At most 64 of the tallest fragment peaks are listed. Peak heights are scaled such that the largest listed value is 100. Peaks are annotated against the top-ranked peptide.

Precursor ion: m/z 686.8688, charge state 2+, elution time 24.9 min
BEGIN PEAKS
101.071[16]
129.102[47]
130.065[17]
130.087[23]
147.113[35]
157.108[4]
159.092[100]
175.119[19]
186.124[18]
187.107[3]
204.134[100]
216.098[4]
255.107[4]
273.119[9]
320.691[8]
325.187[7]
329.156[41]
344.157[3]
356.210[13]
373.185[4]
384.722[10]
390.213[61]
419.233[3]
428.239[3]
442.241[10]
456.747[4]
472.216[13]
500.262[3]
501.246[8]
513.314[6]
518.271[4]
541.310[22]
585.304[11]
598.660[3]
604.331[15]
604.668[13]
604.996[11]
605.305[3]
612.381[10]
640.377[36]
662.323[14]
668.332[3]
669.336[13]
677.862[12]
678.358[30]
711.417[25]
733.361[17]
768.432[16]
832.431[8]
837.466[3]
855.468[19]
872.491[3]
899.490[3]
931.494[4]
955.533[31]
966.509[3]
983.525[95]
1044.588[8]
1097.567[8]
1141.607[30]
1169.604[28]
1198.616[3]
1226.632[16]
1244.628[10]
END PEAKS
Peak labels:
147.11,y1
204.13,y2
390.21,y3
518.27,y4
605.31,y5
662.32,y6
733.36,y7
832.43,y8
931.49,y9
1044.59,y10
329.16,b3
442.24,b4
541.31,b5
640.38,b6
320.69,b6²⁺
711.42,b7
356.21,b7²⁺
768.43,b8
384.72,b8²⁺
855.47,b9
428.24,b9²⁺
983.53,b10
1169.60,b11
585.30,b11²⁺
1226.63,b12
129.10,y1-H2O
130.09,y1-NH3
186.12,y2-H2O
187.11,y2-NH3
373.19,y3-NH3
500.26,y4-H2O
501.25,y4-NH3
1141.61,y11-H2O
1198.62,y12-H2O
837.47,b9-H2O
419.23,b9-H2O²⁺
966.51,b10-NH3
513.31,a5
612.38,a6
955.53,a10
677.86,precursor-H2O²⁺
678.36,precursor-NH3²⁺
216.10,int. SQ
255.11,int. GSQ-H2O
273.12,int. GSQ
344.16,int. AGSQ
101.07,imm(Q)
159.09,imm(W)
Interpretation: RGDIVVAGSQWGK (prob. 0.99)
Mods: none
Calculated mass: 1371.7259 Da
Precursor error: -2.1 ppm
Share of listed intensity explained: 87%
Cleavages seen: 10 of 12
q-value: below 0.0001
Species: Caulobacter vibrioides
Measured neutral mass: 1371.723 Da

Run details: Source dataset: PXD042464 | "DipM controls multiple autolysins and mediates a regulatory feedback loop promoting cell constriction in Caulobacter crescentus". Organism: Caulobacter vibrioides. Cleaved with trypsin. Spectra were recorded on Q Exactive Plus using HCD fragmentation.